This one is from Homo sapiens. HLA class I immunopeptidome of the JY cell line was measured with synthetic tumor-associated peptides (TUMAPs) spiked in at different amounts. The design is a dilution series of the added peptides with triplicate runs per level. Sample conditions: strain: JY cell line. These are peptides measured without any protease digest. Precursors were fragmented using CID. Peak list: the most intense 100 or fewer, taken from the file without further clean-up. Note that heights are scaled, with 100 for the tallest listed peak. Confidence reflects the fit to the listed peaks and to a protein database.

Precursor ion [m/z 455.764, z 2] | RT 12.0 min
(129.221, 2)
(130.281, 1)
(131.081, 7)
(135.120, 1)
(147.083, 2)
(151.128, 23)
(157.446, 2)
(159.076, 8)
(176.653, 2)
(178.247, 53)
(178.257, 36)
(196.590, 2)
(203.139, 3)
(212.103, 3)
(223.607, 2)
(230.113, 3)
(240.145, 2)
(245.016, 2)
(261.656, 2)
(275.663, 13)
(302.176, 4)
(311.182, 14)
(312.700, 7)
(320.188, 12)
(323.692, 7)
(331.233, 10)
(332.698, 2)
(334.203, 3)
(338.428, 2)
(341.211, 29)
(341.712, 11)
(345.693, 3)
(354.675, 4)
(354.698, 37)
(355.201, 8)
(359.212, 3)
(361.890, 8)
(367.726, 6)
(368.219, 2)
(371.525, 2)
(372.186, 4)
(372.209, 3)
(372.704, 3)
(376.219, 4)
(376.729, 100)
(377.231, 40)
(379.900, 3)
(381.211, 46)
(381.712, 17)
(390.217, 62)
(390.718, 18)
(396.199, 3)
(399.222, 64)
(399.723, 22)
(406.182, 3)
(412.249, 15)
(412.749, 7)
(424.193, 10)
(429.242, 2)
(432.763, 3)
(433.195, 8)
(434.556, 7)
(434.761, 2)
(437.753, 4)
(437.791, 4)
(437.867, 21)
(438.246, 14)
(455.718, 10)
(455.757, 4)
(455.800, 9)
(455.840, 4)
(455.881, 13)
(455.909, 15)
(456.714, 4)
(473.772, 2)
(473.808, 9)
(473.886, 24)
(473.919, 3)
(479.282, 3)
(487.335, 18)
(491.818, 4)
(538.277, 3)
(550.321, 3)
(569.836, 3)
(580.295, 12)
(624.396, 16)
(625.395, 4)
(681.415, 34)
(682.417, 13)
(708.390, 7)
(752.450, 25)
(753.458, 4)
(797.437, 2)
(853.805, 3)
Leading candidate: SAAGHRKAL (prob. 99%)
Modified residues: none; Elemental formula: C38H67N15O11; Intensity explained: 55%; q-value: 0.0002; From protein: Olfactory receptor 2T3 (OR2T3, Q8NH03); Position in protein: 235-243; Organism: Homo sapiens; Residues the ladder does not order: none
Fragment annotation:
131.081 a_2
159.076 b_2
203.139 y_2
212.103 b_3-H2O
230.113 b_3
312.700 y_5++
331.233 y_3
332.698 y_6-NH3++
341.211 y_6++
341.712 y_6++ isotope
345.693 b_7-H2O++
354.698 b_7++
355.201 b_7++ isotope
368.219 y_7-NH3++
376.729 y_7++
377.231 y_7++ isotope
381.211 b_8-H2O++
381.712 b_8-H2O++ isotope
390.217 b_8++
390.718 b_8++ isotope
396.199 a_5
406.182 b_5-H2O
412.249 y_8++
412.749 y_8++ isotope
424.193 b_5
479.282 int(GHRK)
487.335 y_4
580.295 b_6
624.396 y_5
625.395 y_5 isotope
681.415 y_6
682.417 y_6 isotope
708.390 b_7
752.450 y_7
753.458 y_7 isotope